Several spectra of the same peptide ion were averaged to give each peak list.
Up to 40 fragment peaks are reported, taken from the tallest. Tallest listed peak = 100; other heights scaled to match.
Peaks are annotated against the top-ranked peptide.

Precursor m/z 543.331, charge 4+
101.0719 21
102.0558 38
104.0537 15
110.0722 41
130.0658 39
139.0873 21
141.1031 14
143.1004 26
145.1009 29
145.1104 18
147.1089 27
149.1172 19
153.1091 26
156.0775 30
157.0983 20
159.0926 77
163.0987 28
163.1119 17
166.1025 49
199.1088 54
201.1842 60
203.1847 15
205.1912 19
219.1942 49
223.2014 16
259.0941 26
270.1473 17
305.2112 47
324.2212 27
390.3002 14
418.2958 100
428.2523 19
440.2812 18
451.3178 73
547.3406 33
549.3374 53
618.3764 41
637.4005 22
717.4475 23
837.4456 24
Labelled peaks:
b1: 418.2958
y1: 451.3178
intact tag: 305.2112
b3: 618.3764
E immonium: 102.0558
b2: 547.3406
y4: 837.4456
b4: 717.4475
a1: 390.3002
First choice: (+304.21)-LEAVLAK(+304.21)PEC(+57.02)K(+304.21)
Certainty: near certain, 99%
Alternative assignments: none
Formula: C76[13C]21H168N23[15N]3O26S; Calculated monoisotopic mass: 2169.2959 Da; Bond coverage: 6 of 10; Protein: Protein MalY (malY, P23256); Protein positions: 154-164; Species: Escherichia coli; Stretches of unproven order: L5-K7, P8-C10

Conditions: The sample was taken from Escherichia coli. Fragmentation used: HCD.